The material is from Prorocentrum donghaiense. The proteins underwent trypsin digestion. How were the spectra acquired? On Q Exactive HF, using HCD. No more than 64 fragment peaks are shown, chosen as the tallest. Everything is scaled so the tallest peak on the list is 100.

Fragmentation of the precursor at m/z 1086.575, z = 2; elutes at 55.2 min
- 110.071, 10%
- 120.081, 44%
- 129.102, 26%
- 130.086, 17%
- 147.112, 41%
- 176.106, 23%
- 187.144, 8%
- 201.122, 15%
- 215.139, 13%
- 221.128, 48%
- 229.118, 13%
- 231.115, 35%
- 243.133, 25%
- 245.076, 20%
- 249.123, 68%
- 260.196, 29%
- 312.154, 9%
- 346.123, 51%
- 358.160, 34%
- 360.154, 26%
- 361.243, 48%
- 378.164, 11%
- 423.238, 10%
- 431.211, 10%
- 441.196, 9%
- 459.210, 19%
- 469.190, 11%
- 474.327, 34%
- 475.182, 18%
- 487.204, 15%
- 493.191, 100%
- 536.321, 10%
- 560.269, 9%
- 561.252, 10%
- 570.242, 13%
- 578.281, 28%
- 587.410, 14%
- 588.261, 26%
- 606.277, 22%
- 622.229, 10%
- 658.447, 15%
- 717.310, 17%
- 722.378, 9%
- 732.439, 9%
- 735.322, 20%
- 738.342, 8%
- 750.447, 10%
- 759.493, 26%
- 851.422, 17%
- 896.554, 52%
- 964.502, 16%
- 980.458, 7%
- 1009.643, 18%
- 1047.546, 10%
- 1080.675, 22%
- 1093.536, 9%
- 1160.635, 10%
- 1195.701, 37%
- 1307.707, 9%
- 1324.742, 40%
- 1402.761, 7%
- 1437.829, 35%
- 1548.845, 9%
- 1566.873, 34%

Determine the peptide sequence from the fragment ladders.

With a charge of 2+, the precursor at m/z 1086.575 amounts to 2171.135 Da as a neutral molecule.

y series | from C-terminus | start H2O + H+ (19.018):
y1 147.112: +128.094 = K
y2 260.196: +113.084 = L/I
y3 361.243: +101.047 = T
y4 474.327: +113.084 = L/I
y5 587.410: +113.083 = L/I
y6 658.447: +71.037 = A
y7 759.493: +101.046 = T
y8 896.554: +137.061 = H
y9 1009.643: +113.089 = L/I
y10 1080.675: +71.032 = A
y11 1195.701: +115.026 = D
y12 1324.742: +129.041 = E
y13 1437.829: +113.087 = L/I
y14 1566.873: +129.044 = E
MH+ minus the last y ion: 605.27 = a gap, left open

b series, reading in from the N-terminus, initial value a proton (1.007):
b2 249.123: +248.116 = perhaps F + T (order unknown)
b3 378.164: +129.041 = E
b4 493.191: +115.027 = D
b5 606.277: +113.086 = L/I
b6 735.322: +129.045 = E

So far the sequence reads <248.116>EDLELEDALHTALLTLK, with masses in place of the unread parts. Mass does not tell L from I, so L stands for either.

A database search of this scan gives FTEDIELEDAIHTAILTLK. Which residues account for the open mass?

- FT: calculated 248.116, observed 248.116
Total: 2171.136 Da calculated, 2171.135 Da from the precursor.

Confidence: firm
Annotation: {"b4": 493.19, "b2": 249.12, "y8": 896.55, "int(TED)": 346.12, "a2": 221.13, "y3": 361.24, "imm F": 120.08, "y1": 147.11, "y12": 1324.74, "y11": 1195.70, "b2-18": 231.12, "y13": 1437.83, "y14": 1566.87, "y4": 474.33, "int(EDI)": 358.16, "y2": 260.20, "a5": 578.28, "y1-18": 129.10, "b3-18": 360.15, "y7": 759.49, "b5-18": 588.26, "int(IE)": 243.13, "y10": 1080.68, "b5": 606.28, "b6": 735.32, "int(ED)": 245.08, "int(TEDI)": 459.21, "b4-18": 475.18, "y9": 1009.64, "b6-18": 717.31, "y1-17": 130.09, "int(DI-28)": 201.12, "y6": 658.45, "int(EDIE)": 487.20, "y5": 587.41, "int(DI)": 229.12, "int(LT)": 215.14, "b3": 378.16, "imm H": 110.07, "y12-17": 1307.71, "y14-18": 1548.85, "int(LT-28)": 187.14}